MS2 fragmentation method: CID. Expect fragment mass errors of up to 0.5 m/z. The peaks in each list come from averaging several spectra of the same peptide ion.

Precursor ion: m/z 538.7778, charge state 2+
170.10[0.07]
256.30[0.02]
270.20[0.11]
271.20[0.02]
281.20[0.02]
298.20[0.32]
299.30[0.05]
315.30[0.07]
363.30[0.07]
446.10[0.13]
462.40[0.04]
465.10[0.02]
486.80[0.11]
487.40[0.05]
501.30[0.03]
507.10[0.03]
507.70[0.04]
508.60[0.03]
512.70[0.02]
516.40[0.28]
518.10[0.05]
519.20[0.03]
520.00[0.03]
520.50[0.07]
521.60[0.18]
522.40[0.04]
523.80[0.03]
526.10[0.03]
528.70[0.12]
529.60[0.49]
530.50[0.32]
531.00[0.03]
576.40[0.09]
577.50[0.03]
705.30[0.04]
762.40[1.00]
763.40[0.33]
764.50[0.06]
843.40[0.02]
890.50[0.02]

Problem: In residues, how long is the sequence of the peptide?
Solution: Peptide length = 9 residues.

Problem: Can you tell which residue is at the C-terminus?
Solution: R, arginine.

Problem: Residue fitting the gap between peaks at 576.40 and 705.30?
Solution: The spacing comes out at 128.90. That corresponds to glutamate (E), residue mass 129.04.

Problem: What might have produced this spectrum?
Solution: WKGENVSTR - 99%

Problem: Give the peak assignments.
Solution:
m/z 298.20: b2-NH3
m/z 315.30: b2
m/z 363.30: y3
m/z 446.10: y8++
m/z 462.40: y4
m/z 501.30: b4
m/z 529.60: p-H2O++
m/z 576.40: y5
m/z 577.50: y5 M+1
m/z 705.30: y6
m/z 762.40: y7
m/z 763.40: y7 M+1